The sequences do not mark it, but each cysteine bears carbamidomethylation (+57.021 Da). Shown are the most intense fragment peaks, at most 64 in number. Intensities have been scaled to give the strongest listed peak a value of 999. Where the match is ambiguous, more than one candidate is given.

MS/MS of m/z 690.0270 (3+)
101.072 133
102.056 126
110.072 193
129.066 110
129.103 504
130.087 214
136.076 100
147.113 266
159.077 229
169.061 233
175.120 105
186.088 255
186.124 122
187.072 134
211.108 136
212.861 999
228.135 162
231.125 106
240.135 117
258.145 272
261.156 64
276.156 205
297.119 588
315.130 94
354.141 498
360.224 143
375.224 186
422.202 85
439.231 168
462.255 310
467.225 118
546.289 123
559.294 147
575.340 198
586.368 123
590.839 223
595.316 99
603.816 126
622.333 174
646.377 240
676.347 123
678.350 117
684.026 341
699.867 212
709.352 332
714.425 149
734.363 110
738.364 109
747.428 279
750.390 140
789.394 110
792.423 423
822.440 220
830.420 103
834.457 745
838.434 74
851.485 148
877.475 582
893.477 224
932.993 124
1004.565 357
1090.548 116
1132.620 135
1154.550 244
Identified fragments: y1 +K 147.113, y2 +E 276.156, y3 +V 375.224, y4 +S 462.255, y5 +L 575.340, y6 +A 646.377, y7 +T 747.428, y8 +S 834.457, y10 +GL 1004.565, y11 +Q 1132.620, y13(2+) +HE 699.867, y15(2+) +GK 792.423, y17(2+) +GL 877.475, b2 +EG 187.072, b3 +Q 315.130, y1-H2O 129.103, y1-NH3 130.087, y2-H2O 258.145, y12-H2O(2+) 622.333, y18-NH3(2+) 932.993, b2-H2O 169.061, b3-H2O 297.119, b4-H2O 354.141, b5-H2O 467.225, b8-H2O 789.394, b15-H2O(2+) 738.364, a1 102.056, a2 159.077, p-H2O(3+) 684.026, int(GQ) 186.088, int(GK) 186.124, int(GLG) 228.135, imm(Q) 101.072, imm(H) 110.072
Top candidate: EGQGLGKHEQGLSTALSVEK - 0.99
Molecular formula: C87H146N26O32; Calculated mass: 2067.0596 Da; Bonds covered: 14 of 19; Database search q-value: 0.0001; Observed mass: 2067.059 Da; Residues the ladder does not order: E1-G2, G4-L5, G6-K7, H8-E9, G11-L12

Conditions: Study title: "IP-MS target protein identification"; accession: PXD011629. Sample details: material: SDS-PAGE gel band of immunoprecipitate; treatment: immunoprecipitation with monoclonal antibody; extract: antibody pull-down, in-gel digest. Cleavage enzyme: trypsin. MS2 fragmentation method: HCD.